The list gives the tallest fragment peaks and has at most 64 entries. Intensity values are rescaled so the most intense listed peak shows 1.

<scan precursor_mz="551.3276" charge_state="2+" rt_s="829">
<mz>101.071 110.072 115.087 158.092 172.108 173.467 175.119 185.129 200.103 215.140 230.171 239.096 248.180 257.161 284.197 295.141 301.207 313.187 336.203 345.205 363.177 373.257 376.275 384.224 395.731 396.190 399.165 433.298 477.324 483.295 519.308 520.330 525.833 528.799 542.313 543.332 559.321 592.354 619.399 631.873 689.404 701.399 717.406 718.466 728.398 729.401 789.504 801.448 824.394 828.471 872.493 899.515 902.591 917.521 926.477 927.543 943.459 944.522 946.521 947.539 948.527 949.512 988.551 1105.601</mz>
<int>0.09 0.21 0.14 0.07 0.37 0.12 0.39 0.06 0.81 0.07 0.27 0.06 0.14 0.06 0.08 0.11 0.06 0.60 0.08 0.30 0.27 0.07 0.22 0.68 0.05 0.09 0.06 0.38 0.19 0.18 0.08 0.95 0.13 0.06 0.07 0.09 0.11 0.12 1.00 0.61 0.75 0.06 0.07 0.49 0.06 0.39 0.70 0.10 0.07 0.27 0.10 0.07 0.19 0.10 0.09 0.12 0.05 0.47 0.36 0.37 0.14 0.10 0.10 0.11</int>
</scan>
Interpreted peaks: 158.092 y1-NH3 | 175.119 y1 | 230.171 cleaved tag | 257.161 y2-NH3 | 301.207 b1 | 373.257 y3 | 543.332 b3 | 559.321 y5 | 729.401 b5 | 801.448 y7 | 828.471 b6 | 927.543 b7
Suggested sequence: [+229.1629]-ALEGEVVR
Conf.: 90%
Molecular formula: C45[13C]4H85N12[15N]O15 | Monoisotopic mass: 1100.6393 Da | Error: +1.3 ppm | Backbone bonds with an ion: 5 of 7 | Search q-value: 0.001 | Source protein: AP complex subunit sigma (CHLRE_07g330950v5, A8IH35) | Position in protein: 31-38 | Protein's organism: Chlamydomonas reinhardtii | Precursor neutral mass: 1100.641 Da

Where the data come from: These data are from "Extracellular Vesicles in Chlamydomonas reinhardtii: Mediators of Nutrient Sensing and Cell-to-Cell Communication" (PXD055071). The sample derives from Chlamydomonas reinhardtii. Cells grown in TAP or nitrogen-free TAP under continuous light at 25 °C; extracellular vesicles isolated from culture medium and proteins analysed by LC-MS/MS on an Orbitrap Fusion. Sample conditions: material: extracellular vesicles from culture medium. The peptides result from digestion with trypsin. The instrument in this experiment was Orbitrap Fusion; ions were fragmented by HCD.